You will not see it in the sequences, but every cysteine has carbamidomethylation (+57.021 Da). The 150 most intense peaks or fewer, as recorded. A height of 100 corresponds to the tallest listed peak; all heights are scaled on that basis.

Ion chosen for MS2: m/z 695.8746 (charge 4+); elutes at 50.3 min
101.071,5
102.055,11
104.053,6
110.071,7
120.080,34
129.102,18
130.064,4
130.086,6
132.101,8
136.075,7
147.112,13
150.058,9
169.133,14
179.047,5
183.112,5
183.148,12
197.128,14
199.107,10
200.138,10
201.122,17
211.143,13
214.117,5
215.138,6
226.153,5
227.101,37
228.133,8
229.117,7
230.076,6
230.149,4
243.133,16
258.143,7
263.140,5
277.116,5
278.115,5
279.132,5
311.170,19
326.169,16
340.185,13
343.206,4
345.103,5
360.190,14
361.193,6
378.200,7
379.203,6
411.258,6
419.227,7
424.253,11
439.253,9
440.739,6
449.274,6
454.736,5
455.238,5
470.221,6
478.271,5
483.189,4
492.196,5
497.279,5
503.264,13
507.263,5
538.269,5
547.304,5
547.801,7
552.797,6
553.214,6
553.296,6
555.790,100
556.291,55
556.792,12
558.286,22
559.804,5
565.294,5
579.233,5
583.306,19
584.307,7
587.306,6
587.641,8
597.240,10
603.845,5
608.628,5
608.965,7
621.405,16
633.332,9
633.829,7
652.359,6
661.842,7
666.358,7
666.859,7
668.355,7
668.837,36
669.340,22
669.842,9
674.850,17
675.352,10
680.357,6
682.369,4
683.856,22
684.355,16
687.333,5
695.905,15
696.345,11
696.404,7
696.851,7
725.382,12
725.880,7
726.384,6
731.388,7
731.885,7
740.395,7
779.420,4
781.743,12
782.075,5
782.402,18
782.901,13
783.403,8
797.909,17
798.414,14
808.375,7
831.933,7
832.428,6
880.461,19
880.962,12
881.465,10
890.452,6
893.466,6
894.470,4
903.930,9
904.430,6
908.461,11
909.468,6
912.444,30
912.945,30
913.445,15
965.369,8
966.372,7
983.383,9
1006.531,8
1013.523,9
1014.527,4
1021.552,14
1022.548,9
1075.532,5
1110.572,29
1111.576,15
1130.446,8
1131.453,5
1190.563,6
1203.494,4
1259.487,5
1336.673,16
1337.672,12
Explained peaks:
y1 147.112
y5 558.286
y6 687.333
y9 1013.523
y9^2 507.263
y10 1110.572
y10^2 555.790
y12 1336.673
y12^2 668.837
y13^2 725.382
y14^2 782.402
y15^2 831.933
y16^2 880.461
y16^3 587.306
b2 211.143
b3 340.185
b4 439.253
b8 908.461
b8^2 454.736
b9 1021.552
b10^2 559.804
b12^2 666.358
y1-18 129.102
y1-17 130.086
y2-18 258.143
b8-18 890.452
a2 183.148
a4 411.258
int(PVN) 311.170
int(PEV) 326.169
int(LPVN) 424.253
int(PKED) 470.221
int(PPTKE) 553.296
int(PKEDL) 583.306
int(PEVPKE) 680.357
immonium Q 101.071
immonium E 102.055
b8^2 isotope 455.238
y10^2 isotope 556.291
y10^2 2nd isotope 556.792
int(PKEDL) isotope 584.307
y16^3 isotope 587.641
b12^2 isotope 666.859
y12^2 isotope 669.340
y12^2 2nd isotope 669.842
y13^2 isotope 725.880
y13^2 2nd isotope 726.384
y14^2 isotope 782.901
y14^2 2nd isotope 783.403
y15^2 isotope 832.428
y16^2 isotope 880.962
y16^2 2nd isotope 881.465
b8 isotope 909.468
y9 isotope 1014.527
b9 isotope 1022.548
y10 isotope 1111.576
y12 isotope 1337.672
Proposed sequence: LPEVPKEDLPVNLPEPPTKEPGQEK
Estimated probability: 0.99
Mods: none
Elemental formula: C125H202N30O41
Theoretical neutral mass: 2779.4644 Da
Intensity explained: 48%
Bond coverage: 14 of 24
Precursor neutral mass: 2779.469 Da

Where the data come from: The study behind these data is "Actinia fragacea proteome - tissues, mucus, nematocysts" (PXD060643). The sample was taken from Actinia fragacea. Recorded for this sample: extract: SDT buffer protein extract, trypsin digest. Proteins were proteolysed with trypsin. The instrument in this experiment was Q Exactive HF.